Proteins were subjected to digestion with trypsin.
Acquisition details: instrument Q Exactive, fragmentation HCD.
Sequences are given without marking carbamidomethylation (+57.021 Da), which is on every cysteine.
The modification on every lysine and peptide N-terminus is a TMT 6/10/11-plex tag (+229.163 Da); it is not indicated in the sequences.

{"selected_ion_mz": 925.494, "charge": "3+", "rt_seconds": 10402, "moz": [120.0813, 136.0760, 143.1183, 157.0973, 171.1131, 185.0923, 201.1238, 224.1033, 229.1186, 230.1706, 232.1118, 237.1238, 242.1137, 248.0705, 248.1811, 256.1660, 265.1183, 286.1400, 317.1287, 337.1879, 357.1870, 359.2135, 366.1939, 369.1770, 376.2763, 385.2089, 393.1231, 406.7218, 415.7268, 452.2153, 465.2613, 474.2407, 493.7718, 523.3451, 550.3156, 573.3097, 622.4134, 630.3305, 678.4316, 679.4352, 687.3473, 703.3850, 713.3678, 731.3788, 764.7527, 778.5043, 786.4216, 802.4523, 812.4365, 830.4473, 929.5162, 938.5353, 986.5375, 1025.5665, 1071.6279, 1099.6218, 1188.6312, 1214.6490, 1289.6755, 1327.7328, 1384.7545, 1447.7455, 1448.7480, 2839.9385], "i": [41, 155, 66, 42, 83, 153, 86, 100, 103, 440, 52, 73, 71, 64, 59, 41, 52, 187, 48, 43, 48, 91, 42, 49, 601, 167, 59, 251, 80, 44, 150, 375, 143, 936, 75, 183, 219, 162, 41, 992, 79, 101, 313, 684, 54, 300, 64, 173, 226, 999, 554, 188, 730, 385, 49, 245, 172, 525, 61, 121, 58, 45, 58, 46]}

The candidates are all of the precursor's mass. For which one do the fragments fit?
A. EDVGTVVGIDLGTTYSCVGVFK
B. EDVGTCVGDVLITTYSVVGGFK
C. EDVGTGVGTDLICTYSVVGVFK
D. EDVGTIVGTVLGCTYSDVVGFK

The answer is A.

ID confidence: 0.99
Explained peaks:
imm. F: 120.0813
imm. Y: 136.0760
internal GI-CO: 143.1183
internal VG: 157.0973
internal GI: 171.1131
internal TV: 201.1238
internal ID: 229.1186
cleaved tag: 230.1706
internal TY-CO: 237.1238
internal SC: 248.0705
internal VVG: 256.1660
internal TY: 265.1183
internal GID: 286.1400
internal CVG: 317.1287
b1: 359.2135
y1: 376.2763
internal VGID: 385.2089
b2: 474.2407
y2: 523.3451
b3: 573.3097
y3: 622.4134
b4: 630.3305
y4: 679.4352
y10-NH3^2+: 687.3473
a5: 703.3850
b5-H2O: 713.3678
b5: 731.3788
y5: 778.5043
a6: 802.4523
b6-H2O: 812.4365
b6: 830.4473
b7: 929.5162
y6: 938.5353
b8: 986.5375
y7: 1025.5665
a9: 1071.6279
b9: 1099.6218
y8: 1188.6312
b10: 1214.6490
y9: 1289.6755
b11: 1327.7328
b12: 1384.7545
y11: 1447.7455
y11 13C: 1448.7480